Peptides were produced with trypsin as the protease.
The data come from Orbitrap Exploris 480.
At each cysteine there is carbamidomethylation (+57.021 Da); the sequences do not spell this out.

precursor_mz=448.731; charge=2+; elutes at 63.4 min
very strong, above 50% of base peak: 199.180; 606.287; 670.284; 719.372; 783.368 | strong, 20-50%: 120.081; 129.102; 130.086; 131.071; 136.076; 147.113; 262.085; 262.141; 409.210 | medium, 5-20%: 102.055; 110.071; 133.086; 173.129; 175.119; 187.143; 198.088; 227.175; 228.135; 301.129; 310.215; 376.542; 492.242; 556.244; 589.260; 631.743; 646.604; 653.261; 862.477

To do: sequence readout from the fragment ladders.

The precursor ion (m/z 448.731, charge 2+) has a neutral mass of 895.447 Da.

From the C-terminus, the y series, with water plus one proton (19.018) as its origin:
y1 147.113: +128.095 = K
y3 409.210: +262.097 = a gap (could be D + F, or M + M, in either order)
y4 556.244: +147.034 = M(+15.99)
y5 670.284: +114.040 = N
y6 783.368: +113.084 = L/I
Final y -> MH+: 113.09 = L/I

That gives LLNM(ox)<gap 262.097>K; these steps do not settle the rest. L stands for leucine or isoleucine, which have the same mass.

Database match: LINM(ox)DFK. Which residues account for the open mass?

Gap 262.097 -> DF (262.095)
Peptide mass: 895.447 Da (calculated).

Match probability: 0.98
Ion assignments:
imm. F: 120.081
y1-H2O: 129.102
y1-NH3: 130.086
y1: 147.113
a2: 199.180
b2: 227.175
internal IN: 228.135
internal NM(ox): 262.085
y3: 409.210
y4-CH4SO: 492.242
y4: 556.244
y5-CH4SO: 606.287
y5-NH3: 653.261
y5: 670.284
y6-CH4SO: 719.372
y6: 783.368